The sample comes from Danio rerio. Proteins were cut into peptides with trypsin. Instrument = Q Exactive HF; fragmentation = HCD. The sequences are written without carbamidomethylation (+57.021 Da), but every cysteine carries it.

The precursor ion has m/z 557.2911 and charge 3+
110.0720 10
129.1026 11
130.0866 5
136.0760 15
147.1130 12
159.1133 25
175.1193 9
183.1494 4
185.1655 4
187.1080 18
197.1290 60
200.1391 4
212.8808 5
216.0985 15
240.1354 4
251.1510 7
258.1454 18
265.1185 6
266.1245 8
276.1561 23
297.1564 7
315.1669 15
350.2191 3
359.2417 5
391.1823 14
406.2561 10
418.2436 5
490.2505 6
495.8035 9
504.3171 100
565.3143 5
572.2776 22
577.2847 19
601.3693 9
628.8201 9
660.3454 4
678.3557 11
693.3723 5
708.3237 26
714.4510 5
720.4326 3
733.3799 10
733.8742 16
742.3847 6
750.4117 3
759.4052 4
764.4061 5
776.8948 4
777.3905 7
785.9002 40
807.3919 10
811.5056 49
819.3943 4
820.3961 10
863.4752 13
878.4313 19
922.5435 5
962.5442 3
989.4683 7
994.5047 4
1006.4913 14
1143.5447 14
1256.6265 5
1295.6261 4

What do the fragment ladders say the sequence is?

From precursor m/z 557.2911 and charge 3+, the neutral mass comes to 1668.851 Da.

Reading from the C-terminal end, the y series starts at water plus a proton (19.018):
y1 147.1130: +128.0952 = K
y2 276.1561: +129.0431 = E
y3 391.1823: +115.0262 = D
y4 490.2505: +99.0682 = V
y5 577.2847: +87.0342 = S
y6 708.3237: +131.0390 = M
y7 807.3919: +99.0682 = V
y8 878.4313: +71.0394 = A
y9 1006.4913: +128.0600 = Q
y10 1143.5447: +137.0534 = H
y11 1256.6265: +113.0818 = L/I
The whole peptide (MH+) lies 413.23 above the last y ion, matching an unresolved gap

Start at 1.007 (a proton) and follow the b series from the N-terminus:
b2 187.1080: +186.1007 = a gap, perhaps S + V
b3 315.1669: +128.0589 = Q
b? 863.4752: +548.3083 = an unresolved gap
b? 962.5442: +99.0690 = V

Across the two ladders, b 315.1669 to the complement of y 1256.6265: 99.07 = V

These singly charged ions give only part of the sequence: <gap 186.1007>QVLHQAVMSVDEK. L is written for L/I.

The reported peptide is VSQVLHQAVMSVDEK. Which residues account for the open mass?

Gap 186.1007 -> VS (186.100)
Total: 1668.851 Da calculated, 1668.851 Da from the precursor.

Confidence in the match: 99%
Identified fragments: 110.0720: immonium H, 129.1026: y1-H2O+, 130.0866: y1-NH3+, 147.1130: y1+, 159.1133: a2+, 187.1080: b2+, 216.0985: internal-SQ, 251.1510: internal-LH, 258.1454: y2-H2O+, 266.1245: internal-HQ, 276.1561: y2+, 297.1564: b3-H2O+, 315.1669: b3+, 350.2191: internal-VLH, 391.1823: y3+, 490.2505: y4+, 572.2776: y10++, 577.2847: y5+, 628.8201: y11++, 678.3557: y12++, 708.3237: y6+, 733.3799: y13-H2O++, 733.8742: y13-NH3++, 742.3847: y13++, 776.8948: y14-H2O++, 777.3905: y14-NH3++, 785.9002: y14++, 807.3919: y7+, 863.4752: b8+, 878.4313: y8+, 962.5442: b9+, 989.4683: y9-NH3+, 1006.4913: y9+, 1143.5447: y10+, 1256.6265: y11+